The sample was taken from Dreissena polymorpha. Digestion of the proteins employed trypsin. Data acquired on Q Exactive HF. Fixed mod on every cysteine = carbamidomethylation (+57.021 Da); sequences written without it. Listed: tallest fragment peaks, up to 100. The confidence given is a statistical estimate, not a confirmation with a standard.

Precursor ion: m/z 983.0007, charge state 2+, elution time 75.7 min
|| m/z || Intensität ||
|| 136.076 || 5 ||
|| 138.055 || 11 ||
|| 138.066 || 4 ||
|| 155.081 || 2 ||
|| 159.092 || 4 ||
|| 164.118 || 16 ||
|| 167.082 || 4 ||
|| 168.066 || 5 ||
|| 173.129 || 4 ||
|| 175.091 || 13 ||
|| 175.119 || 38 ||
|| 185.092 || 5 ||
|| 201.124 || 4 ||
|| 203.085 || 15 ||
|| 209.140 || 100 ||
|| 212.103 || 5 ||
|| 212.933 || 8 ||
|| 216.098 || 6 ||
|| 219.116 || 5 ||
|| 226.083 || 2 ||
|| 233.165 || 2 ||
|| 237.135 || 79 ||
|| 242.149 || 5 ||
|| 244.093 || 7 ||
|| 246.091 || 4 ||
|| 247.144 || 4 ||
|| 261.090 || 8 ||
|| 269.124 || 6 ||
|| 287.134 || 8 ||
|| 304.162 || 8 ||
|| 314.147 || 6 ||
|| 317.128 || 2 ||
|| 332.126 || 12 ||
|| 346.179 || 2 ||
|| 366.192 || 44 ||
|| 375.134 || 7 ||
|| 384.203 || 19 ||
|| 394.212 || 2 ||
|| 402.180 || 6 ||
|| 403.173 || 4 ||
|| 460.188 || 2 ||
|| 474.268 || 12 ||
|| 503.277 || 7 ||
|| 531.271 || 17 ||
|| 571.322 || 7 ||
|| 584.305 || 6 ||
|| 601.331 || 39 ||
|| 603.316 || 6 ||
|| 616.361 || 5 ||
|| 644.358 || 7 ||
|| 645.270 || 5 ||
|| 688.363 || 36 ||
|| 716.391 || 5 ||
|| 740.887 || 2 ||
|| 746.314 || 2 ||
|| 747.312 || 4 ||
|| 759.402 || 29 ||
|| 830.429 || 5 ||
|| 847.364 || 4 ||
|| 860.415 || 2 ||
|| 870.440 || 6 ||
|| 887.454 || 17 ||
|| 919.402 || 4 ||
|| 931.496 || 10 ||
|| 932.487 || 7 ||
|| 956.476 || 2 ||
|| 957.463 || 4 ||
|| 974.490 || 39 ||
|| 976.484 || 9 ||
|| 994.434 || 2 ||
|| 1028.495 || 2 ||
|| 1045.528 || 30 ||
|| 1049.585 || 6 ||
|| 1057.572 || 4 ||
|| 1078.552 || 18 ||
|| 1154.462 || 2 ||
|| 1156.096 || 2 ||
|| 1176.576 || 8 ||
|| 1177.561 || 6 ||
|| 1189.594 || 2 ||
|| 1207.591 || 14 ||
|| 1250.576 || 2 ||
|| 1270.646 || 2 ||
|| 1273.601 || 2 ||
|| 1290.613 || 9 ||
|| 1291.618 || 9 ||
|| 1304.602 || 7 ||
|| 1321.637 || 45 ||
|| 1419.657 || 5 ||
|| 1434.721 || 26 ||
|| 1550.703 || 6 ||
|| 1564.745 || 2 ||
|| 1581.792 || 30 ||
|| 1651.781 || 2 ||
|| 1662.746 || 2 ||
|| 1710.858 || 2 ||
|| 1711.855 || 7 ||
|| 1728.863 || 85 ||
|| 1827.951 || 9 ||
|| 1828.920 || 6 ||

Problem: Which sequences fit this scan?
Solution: HVFFINEFTNIEAVER
P(correct): 0.99

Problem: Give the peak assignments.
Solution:
| m/z | ion |
|---|---|
| 175.119 | y1 |
| 304.162 | y2 |
| 474.268 | y4 |
| 603.316 | y5 |
| 716.391 | y6 |
| 830.429 | y7 |
| 931.496 | y8 |
| 1078.552 | y9 |
| 1207.591 | y10 |
| 1321.637 | y11 |
| 1434.721 | y12 |
| 1581.792 | y13 |
| 1728.863 | y14 |
| 237.135 | b2 |
| 384.203 | b3 |
| 531.271 | b4 |
| 644.358 | b5 |
| 287.134 | y2-NH3 |
| 1189.594 | y10-H2O |
| 1304.602 | y11-NH3 |
| 1564.745 | y13-NH3 |
| 1710.858 | y14-H2O |
| 366.192 | b3-H2O |
| 209.140 | a2 |
| 503.277 | a4 |
| 616.361 | a5 |
| 974.490 | prec-NH3²⁺ |
| 216.098 | internal-TN |
| 226.083 | internal-NE-H2O |
| 244.093 | internal-NE |
| 247.144 | internal-VF |
| 394.212 | internal-VFF |
Probable co-eluting peptide: AMEAGGQTTFCLQMENMASQASPSIER (3+), giving b2 203.085, b3 332.126, b5 460.188, y5 601.331, b7 645.270, y6 688.363, b8 746.314, y7 759.402, b9 847.364, y8 887.454, b10 994.434, y10 1045.528, b11 1154.462, y11 1176.576, y12 1290.613, y13 1419.657, y14 1550.703